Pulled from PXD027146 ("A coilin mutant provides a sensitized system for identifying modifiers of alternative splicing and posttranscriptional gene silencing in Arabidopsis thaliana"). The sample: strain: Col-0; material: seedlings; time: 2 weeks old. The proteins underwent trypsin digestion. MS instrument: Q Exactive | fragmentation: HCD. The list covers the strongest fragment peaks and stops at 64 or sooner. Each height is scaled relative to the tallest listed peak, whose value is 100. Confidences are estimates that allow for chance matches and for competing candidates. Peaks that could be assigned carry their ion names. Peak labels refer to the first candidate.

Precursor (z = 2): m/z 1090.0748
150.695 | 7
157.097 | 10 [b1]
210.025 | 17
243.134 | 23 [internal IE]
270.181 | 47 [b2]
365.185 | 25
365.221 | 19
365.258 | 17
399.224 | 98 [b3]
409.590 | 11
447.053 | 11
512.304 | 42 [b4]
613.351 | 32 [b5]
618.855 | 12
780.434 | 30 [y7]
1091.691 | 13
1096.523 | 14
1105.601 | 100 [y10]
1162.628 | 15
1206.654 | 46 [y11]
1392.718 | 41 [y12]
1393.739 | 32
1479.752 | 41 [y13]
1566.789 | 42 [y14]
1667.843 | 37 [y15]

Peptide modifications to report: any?
Yes, list carbamylation on the N-terminus.

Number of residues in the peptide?
19 residues.

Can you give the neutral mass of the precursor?
The calculation (m/z − 1.00728) × 2 returns 2178.135 Da.

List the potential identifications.
[Carbamyl]-LIELTSSWTPEVSSFRVGK (prob. 0.90)

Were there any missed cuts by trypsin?
Missed after R16; count 1.

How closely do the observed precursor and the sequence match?
We calculate m/z 1090.0733, so the error is +1.4 ppm.